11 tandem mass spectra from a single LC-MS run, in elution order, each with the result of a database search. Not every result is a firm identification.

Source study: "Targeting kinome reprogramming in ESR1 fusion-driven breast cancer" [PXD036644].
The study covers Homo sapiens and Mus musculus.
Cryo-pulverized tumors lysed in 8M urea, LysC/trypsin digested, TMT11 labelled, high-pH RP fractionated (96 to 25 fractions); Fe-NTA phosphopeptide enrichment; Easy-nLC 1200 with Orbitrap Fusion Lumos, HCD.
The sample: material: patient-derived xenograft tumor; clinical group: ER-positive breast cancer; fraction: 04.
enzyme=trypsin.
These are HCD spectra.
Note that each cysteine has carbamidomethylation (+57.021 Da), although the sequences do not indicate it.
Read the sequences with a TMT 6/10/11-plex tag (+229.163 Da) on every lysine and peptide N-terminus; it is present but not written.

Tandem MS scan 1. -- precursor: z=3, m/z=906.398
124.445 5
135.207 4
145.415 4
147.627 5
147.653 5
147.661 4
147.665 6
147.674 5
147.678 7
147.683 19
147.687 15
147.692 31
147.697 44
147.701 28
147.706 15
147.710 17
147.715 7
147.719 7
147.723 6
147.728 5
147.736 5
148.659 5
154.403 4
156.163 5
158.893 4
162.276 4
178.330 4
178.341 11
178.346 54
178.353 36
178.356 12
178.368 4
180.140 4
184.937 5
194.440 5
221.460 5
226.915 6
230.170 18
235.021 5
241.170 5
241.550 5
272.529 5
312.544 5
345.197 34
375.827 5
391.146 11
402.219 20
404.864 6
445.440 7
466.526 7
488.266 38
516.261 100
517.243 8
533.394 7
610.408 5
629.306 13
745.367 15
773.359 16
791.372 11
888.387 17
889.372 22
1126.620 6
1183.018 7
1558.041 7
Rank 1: unassigned

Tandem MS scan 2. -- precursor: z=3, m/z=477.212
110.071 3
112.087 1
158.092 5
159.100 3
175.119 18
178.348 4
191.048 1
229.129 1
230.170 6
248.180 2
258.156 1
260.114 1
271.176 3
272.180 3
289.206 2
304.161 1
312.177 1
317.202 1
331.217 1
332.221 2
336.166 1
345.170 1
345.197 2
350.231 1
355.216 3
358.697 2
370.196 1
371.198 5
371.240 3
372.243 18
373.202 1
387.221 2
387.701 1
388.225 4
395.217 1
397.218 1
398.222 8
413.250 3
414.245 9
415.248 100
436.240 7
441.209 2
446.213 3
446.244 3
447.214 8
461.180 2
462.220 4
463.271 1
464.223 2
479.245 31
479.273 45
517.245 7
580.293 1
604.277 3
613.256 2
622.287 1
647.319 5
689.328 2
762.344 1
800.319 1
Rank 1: none found

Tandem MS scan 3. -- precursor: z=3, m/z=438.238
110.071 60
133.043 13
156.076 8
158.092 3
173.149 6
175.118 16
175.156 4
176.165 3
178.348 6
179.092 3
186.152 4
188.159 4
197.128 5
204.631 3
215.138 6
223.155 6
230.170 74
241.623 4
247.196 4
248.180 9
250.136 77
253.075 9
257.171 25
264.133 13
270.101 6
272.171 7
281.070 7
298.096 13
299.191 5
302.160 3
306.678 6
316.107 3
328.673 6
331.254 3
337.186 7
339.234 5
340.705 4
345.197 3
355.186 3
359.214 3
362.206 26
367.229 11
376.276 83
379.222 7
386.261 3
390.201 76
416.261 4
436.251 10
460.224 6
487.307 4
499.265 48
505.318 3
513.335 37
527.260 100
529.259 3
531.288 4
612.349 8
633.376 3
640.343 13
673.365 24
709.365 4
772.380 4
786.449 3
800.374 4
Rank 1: none found

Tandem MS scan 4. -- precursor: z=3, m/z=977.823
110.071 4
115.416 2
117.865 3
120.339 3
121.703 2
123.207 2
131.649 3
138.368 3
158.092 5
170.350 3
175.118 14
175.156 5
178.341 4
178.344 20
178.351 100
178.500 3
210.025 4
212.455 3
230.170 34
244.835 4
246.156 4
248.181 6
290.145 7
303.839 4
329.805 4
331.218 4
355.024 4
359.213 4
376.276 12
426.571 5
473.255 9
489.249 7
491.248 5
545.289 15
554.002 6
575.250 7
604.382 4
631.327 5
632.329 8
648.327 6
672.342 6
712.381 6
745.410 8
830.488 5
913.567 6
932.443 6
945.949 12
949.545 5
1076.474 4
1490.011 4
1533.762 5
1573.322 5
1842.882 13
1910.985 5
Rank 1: no confident match

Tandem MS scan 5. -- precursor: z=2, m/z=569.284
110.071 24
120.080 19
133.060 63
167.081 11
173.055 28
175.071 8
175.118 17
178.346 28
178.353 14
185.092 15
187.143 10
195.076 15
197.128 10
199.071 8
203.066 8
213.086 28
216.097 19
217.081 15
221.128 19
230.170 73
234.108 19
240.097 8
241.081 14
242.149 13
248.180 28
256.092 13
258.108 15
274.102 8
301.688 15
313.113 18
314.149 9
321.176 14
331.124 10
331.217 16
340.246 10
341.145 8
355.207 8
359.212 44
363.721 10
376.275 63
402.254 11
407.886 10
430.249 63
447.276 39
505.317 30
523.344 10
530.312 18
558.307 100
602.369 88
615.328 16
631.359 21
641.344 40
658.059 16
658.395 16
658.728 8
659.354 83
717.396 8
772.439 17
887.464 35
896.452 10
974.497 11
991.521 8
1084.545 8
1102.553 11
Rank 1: unidentified

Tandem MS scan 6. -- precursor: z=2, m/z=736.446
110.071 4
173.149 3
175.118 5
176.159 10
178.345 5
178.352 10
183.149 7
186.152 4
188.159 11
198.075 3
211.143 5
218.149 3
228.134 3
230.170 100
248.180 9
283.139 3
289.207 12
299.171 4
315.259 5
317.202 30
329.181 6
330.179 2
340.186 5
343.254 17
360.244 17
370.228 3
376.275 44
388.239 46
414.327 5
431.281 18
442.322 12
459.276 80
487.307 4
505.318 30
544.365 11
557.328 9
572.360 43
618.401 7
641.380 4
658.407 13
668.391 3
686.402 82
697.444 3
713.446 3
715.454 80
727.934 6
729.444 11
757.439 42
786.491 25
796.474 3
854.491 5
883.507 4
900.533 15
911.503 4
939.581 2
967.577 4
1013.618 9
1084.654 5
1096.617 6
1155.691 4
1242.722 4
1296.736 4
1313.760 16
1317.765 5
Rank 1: unidentified

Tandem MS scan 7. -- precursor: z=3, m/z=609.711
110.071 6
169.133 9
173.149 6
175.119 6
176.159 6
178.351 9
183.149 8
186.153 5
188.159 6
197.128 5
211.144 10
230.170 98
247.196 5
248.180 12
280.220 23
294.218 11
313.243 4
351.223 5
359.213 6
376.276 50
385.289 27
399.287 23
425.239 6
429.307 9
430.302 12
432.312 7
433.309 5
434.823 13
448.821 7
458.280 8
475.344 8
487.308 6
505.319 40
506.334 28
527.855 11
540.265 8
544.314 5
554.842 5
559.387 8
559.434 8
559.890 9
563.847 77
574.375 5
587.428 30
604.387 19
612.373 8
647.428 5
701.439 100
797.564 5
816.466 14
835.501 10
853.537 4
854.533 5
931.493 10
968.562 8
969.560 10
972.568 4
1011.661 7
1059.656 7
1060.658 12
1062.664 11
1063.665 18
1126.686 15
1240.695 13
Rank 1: unknown

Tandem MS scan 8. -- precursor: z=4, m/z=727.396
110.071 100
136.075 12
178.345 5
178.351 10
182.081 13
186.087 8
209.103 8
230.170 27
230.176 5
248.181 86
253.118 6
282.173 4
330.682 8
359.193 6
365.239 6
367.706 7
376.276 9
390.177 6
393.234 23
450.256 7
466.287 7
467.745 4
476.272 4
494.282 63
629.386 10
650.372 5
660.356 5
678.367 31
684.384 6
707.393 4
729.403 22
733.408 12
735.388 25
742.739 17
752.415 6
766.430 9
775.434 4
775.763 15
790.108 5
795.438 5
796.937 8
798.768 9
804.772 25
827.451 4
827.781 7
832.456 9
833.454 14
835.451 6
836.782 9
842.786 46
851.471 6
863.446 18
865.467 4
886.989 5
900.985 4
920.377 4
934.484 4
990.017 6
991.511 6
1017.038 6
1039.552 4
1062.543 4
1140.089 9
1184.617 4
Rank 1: none found

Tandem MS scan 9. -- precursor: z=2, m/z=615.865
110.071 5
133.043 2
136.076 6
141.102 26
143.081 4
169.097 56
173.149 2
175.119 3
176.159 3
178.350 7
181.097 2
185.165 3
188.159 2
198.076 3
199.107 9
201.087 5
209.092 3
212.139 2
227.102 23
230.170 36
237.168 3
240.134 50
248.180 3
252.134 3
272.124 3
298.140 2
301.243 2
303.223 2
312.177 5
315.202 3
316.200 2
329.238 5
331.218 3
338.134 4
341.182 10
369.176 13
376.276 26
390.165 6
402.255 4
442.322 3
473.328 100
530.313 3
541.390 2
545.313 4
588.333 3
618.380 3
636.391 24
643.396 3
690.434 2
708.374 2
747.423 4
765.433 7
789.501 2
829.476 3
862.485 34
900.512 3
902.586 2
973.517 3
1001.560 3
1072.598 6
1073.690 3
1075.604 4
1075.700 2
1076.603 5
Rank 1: TAQLYLHR
Estimated probability: 60%
Close rivals: other [40%]
Peak annotations: {"110.071": "imm H", "136.076": "imm Y", "175.119": "y1+", "230.170": "tag ion", "303.223": "a1+", "312.177": "y2+", "331.218": "b1+", "402.255": "b2+", "530.313": "b3+", "643.396": "b4+", "900.512": "y7+"}

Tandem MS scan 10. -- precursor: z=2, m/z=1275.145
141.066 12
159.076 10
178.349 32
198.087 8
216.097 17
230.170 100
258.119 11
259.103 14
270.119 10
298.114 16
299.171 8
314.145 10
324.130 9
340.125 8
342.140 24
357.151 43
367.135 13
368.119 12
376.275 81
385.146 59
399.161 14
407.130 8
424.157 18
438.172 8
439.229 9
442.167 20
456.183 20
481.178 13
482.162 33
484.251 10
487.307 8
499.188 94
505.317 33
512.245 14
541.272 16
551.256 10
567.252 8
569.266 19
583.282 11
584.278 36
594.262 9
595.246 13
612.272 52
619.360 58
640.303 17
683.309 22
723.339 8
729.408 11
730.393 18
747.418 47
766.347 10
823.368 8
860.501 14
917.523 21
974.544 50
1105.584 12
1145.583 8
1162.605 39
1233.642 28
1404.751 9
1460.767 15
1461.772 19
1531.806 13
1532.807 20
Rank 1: no confident match

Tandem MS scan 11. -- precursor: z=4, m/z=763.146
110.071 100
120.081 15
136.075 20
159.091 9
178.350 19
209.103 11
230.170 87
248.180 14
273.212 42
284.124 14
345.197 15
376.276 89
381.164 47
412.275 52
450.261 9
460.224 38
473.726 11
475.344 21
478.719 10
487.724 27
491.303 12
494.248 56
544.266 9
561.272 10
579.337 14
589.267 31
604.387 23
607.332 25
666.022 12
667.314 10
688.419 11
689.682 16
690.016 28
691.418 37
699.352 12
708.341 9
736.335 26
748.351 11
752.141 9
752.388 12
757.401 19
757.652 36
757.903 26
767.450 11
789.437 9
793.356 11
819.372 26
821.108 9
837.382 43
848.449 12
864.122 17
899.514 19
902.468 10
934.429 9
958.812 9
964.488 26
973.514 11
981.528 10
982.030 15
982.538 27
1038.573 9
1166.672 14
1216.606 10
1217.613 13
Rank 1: not identified